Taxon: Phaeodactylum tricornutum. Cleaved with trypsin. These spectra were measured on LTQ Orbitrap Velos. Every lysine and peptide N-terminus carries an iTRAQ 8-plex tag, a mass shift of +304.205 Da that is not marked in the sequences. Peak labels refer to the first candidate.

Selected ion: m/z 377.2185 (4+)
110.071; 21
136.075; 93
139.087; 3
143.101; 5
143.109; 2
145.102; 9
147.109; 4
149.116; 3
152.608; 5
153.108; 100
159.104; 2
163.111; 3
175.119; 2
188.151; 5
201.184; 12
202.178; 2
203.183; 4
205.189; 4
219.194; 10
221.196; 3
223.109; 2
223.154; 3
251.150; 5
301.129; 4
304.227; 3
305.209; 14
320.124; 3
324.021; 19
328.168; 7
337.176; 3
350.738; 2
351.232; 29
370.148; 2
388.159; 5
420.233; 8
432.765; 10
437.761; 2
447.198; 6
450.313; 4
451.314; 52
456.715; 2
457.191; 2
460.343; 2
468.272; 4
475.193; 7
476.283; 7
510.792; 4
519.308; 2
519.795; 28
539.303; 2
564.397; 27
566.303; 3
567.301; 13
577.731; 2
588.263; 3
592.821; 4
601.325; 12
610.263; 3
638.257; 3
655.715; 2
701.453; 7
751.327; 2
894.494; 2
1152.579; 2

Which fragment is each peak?
| m/z | ion |
|---|---|
| 451.31 | y1 |
| 564.40 | y2 |
| 701.45 | y3 |
| 351.23 | y3 2+ |
| 432.77 | y4 2+ |
| 476.28 | y5 2+ |
| 519.80 | y6 2+ |
| 468.27 | b1 |
| 510.79 | y6-H2O 2+ |
| 223.15 | int HI-CO |
| 251.15 | int HI |
| 301.13 | int YH |
| 370.15 | int SYH-H2O |
| 388.16 | int SYH |
| 475.19 | int SSYH |
| 110.07 | imm(H) |
| 136.08 | imm(Y) |
| 305.21 | intact tag |

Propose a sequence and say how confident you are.
YSSYHIK (0.99)

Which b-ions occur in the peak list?
b1.

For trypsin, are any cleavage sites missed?
There are none.

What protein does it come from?
Nitrate/nitrite transporter (PTTT1_LOCUS48196, A0A8J9X9F9), residues 6 to 12.